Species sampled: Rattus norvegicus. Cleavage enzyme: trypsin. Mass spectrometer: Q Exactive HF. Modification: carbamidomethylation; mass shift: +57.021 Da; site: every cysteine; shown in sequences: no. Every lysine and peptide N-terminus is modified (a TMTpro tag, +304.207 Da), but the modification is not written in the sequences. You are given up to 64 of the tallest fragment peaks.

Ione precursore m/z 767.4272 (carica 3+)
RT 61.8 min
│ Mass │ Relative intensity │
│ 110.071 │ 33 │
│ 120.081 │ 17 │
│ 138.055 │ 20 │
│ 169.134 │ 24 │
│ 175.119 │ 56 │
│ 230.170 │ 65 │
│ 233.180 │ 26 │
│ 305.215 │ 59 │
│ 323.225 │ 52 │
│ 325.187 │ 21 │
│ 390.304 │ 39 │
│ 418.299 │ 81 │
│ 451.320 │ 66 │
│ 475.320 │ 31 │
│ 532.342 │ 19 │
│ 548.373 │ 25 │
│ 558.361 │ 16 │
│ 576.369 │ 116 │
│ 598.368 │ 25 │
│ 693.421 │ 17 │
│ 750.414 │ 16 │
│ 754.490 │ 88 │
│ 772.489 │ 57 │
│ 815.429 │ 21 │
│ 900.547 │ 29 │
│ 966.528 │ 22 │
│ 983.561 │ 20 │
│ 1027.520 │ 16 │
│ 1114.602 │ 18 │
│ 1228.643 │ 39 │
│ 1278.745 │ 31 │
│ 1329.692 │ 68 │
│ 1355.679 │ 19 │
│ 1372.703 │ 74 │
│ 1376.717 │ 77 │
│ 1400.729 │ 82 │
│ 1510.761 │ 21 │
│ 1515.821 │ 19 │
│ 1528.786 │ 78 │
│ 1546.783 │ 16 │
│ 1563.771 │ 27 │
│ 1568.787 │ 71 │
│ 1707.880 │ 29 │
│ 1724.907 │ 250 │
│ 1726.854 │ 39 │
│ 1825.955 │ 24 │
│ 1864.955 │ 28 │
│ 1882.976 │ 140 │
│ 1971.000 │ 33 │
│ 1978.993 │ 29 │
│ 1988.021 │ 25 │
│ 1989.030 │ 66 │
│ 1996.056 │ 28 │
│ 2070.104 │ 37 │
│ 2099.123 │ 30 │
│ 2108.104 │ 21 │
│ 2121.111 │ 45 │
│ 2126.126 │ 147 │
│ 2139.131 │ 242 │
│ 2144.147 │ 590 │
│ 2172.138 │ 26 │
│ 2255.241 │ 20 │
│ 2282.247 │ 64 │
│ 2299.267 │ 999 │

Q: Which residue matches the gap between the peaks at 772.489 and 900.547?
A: Difference 128.058, in line with glutamine (Q) (residue mass 128.059).

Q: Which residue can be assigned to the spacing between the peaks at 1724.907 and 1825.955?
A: The gap amounts to 101.048; the matching residue is threonine (T) at residue mass 101.048.

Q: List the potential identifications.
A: IGTPVQATNMNDFKR
ID confidence: very strong
Other contenders: nothing close

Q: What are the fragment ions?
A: y1 at 175.119; y3 at 754.490; y5 at 983.561; y6 at 1114.602; y7 at 1228.643; y8 at 1329.692; y9 at 1400.729; y10 at 1528.786; y12 at 1724.907; y13 at 1825.955; y14 at 1882.976; b1 at 418.299; b2 at 475.320; b3 at 576.369; b5 at 772.489; b6 at 900.547; b12 at 1546.783; y5-NH3 at 966.528; y12-NH3 at 1707.880; y14-H2O at 1864.955; b3-H2O at 558.361; a1 at 390.304; a3 at 548.373; internal-PVQ at 325.187; immonium F at 120.081; whole tag at 305.215

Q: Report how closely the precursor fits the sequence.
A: Using the theoretical m/z of 767.4274, one obtains an error of -0.3 ppm.